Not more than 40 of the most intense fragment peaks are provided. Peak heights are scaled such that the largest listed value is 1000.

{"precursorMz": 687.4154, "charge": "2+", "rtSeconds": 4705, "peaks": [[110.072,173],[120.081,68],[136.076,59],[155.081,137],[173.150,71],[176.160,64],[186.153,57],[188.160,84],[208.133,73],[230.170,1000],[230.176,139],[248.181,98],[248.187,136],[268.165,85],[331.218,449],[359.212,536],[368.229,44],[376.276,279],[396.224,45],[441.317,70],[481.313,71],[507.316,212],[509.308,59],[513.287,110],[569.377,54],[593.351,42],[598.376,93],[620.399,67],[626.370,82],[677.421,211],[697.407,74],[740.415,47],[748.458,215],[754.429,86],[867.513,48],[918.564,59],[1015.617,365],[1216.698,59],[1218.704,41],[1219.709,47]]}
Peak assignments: {"376.276": "y1 +K[+229.1629]", "507.316": "y2 +M", "620.399": "y3 +L", "677.421": "y4 +G", "748.458": "y5 +A", "918.564": "y7 +GI", "1015.617": "y8 +P", "359.212": "b1 +[+229.1629]-E", "513.287": "b3 +PG", "626.370": "b4 +I", "697.407": "b5 +A", "754.429": "b6 +G", "867.513": "b7 +L", "331.218": "a1", "598.376": "a4", "155.081": "internal-PG", "268.165": "internal-PGI", "396.224": "internal-PGIAG", "509.308": "internal-PGIAGL", "230.170": "whole tag"}
Call: [+229.1629]-EPGIAGLMK[+229.1629] [99%]
Calculated monoisotopic mass: 1372.8154 Da
Precursor mass error: +0.6 ppm
Share of listed intensity explained: 74%
Cleavages seen: 8 of 8
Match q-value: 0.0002
Source protein: Thymocyte nuclear protein 1 (THYN1, Q9P016)
Protein positions: 120-128

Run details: Organism: Homo sapiens. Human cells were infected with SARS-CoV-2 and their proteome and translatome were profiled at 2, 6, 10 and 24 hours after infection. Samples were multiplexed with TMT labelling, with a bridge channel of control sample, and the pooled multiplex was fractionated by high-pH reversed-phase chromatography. Proteins were cut into peptides with trypsin. The instrument was Q Exactive HF, and the fragmentation method was HCD.